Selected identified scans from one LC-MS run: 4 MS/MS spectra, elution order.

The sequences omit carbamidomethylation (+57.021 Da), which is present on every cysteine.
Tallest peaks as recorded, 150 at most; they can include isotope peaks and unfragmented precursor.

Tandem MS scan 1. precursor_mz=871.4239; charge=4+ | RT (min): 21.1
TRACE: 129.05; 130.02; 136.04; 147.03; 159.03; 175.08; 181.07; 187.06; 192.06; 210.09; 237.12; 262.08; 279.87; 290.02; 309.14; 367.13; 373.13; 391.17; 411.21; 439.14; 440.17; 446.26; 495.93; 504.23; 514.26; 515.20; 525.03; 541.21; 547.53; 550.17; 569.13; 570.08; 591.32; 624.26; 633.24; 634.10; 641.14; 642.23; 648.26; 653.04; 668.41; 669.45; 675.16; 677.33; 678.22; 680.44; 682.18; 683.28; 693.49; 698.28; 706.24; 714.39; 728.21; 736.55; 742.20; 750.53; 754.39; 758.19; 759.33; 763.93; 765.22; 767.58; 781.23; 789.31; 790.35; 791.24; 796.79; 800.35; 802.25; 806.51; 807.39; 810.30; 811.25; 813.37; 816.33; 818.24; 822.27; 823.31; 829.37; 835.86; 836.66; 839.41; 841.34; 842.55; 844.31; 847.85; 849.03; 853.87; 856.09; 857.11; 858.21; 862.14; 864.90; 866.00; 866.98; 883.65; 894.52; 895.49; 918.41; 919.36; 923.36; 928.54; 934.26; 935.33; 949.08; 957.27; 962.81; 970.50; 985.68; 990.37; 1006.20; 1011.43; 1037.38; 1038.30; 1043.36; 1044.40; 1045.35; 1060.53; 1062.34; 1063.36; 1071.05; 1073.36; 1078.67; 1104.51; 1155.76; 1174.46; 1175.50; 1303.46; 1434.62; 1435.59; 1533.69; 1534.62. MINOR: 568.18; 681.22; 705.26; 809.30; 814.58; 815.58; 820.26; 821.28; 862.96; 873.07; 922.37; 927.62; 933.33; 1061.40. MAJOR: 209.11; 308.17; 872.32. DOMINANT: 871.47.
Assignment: AHRPHGQPQQQAYQLLPPGDCNAEFQPLER
How sure: 99%
Close rivals: none
Error: -0.9 ppm
Share of listed intensity explained: 13%
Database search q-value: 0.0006
Order taken from the database: A1-H2, R3-Q14, P17-A23, F25-Q26, P27-E29
Explained peaks: 136.04 imm(Y), 175.08 y1, 181.07 a2, 209.11 b2, 514.26 y4, 789.31 y6, 790.35 y6 isotope, 814.58 b14^2+, 815.58 y14^2+, 918.41 y7, 919.36 y7 isotope, 927.62 b16^2+

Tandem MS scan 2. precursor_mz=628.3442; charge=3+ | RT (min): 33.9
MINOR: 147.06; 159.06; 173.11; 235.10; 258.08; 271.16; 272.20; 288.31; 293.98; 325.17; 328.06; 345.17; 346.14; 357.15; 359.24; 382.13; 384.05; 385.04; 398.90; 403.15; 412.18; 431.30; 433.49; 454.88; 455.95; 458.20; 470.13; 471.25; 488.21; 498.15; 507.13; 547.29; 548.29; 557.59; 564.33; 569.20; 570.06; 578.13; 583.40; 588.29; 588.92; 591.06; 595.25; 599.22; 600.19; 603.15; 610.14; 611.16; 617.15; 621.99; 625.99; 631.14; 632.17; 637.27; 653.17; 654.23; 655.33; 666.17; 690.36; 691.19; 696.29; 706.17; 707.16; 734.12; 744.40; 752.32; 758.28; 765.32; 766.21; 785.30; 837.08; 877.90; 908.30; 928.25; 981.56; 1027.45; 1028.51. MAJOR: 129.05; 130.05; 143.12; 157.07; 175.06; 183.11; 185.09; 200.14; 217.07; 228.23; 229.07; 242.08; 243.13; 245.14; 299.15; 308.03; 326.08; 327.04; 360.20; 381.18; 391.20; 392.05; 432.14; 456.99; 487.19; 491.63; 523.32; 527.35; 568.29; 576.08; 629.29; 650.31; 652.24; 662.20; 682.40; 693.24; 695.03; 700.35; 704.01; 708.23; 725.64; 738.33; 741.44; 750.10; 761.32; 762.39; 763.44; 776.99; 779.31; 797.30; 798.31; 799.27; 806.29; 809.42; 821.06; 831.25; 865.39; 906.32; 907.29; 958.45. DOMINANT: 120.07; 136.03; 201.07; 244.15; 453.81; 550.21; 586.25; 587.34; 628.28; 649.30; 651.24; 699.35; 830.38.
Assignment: ALNLNQAAEQMLVQAIR
How sure: 99%
Close rivals: none
Error: +0.7 ppm
Share of listed intensity explained: 23%
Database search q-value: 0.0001
Order taken from the database: N5-Q6, A7-E9
Explained peaks: 175.06 y1, 185.09 b2, 244.15 y4^2+, 299.15 b3, 359.24 y3, 412.18 b4, 487.19 y4, 488.21 y4 isotope, 527.35 b10^2+, 568.29 y5-18, 569.20 y5-18 isotope, 586.25 y5, 637.27 b6-17, 649.30 b12^2+, 654.23 b6, 699.35 y6, 700.35 y6 isotope, 708.23 b7-17, 798.31 b15^2+, 830.38 y7, 831.25 y7 isotope, 906.32 y16^2+, 958.45 y8

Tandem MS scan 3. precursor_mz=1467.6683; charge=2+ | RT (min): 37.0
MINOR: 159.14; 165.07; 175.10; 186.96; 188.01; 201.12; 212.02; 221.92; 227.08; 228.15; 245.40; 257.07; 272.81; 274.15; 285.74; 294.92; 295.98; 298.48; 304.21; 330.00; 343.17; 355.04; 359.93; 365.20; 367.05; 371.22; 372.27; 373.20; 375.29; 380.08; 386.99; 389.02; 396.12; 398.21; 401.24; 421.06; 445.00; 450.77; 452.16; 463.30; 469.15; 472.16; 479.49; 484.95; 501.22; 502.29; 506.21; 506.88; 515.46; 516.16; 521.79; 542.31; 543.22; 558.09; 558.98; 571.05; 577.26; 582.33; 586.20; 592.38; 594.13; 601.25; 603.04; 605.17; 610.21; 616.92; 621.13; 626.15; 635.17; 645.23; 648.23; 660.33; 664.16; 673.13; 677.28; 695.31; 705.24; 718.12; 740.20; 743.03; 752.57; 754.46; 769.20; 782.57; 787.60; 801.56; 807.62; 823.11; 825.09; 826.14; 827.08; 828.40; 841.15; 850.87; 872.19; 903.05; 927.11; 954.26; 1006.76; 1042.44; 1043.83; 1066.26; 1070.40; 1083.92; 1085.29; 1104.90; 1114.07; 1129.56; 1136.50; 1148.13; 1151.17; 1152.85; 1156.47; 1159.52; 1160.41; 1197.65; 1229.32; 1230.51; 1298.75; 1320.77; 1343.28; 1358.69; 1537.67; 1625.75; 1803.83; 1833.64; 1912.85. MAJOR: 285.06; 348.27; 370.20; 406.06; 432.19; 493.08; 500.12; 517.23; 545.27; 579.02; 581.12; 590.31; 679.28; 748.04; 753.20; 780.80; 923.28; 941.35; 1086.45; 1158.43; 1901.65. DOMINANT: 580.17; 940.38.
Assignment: GIGGIFFDDIDSPNQEAAFNFVSSCAR
How sure: 99%
Close rivals: none
Error: -2.4 ppm
Share of listed intensity explained: 32%
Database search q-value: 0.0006
Order taken from the database: G1-G3, F7-A17, A18-F19, N20-F21, C25-A26
Explained peaks: 175.10 y1, 228.15 b3, 257.07 a4, 285.06 b4, 370.20 a5, 380.08 b5-18, 389.02 y3-17, 398.21 b5, 406.06 y3, 493.08 y4, 517.23 a6, 545.27 b6, 580.17 y5, 581.12 y5 isotope, 679.28 y6, 923.28 y8-17, 940.38 y8, 941.35 y8 isotope, 1070.40 y9-17, 1158.43 y10, 1159.52 y10 isotope

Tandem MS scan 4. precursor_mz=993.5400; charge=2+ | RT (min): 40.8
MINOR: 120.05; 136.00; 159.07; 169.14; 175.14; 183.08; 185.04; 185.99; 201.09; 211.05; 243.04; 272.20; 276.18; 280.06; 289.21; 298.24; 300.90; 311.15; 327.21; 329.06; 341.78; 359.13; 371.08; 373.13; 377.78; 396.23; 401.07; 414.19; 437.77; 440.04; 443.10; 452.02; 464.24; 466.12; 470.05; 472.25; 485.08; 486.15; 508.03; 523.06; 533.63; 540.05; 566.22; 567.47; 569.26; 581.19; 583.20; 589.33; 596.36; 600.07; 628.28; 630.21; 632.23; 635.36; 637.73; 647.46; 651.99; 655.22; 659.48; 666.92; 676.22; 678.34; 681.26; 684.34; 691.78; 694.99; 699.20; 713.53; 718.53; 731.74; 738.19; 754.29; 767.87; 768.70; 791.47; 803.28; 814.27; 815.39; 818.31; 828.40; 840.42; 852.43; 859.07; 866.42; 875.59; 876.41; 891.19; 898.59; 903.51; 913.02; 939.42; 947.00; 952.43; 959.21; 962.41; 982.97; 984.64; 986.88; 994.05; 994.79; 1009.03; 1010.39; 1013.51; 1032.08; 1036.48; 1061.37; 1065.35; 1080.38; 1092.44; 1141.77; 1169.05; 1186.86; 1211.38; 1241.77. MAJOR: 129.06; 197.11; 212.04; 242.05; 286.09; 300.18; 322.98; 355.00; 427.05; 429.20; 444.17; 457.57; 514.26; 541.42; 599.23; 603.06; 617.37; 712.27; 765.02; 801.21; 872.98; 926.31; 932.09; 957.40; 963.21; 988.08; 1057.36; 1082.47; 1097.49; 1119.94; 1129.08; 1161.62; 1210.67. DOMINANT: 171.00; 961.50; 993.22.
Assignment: GLALEDIITELHLFVM[+15.9949]R
How sure: 98%
Close rivals: none
Error: -0.1 ppm
Share of listed intensity explained: 14%
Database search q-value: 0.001
Order taken from the database: G1-L2, E5-D6, T9-L11, L13-M16
Explained peaks: 120.05 imm(F), 171.00 b2, 175.14 y1, 242.05 b3, 327.21 a4, 355.00 b4, 466.12 b5-18, 581.19 b6-18 or y9^2+, 599.23 b6, 600.07 b6 isotope, 637.73 y10^2+, 681.26 y5, 712.27 b7, 818.31 y6, 872.98 y14^2+, 984.64 prec-18^2+, 1161.62 y9

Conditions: Species in the dataset: Drosophila melanogaster and Homo sapiens. Sample conditions: strain: S2. Protein digestion was performed with trypsin. The instrument was Orbitrap Fusion. MS2 resolution: low (0.5 m/z tolerance).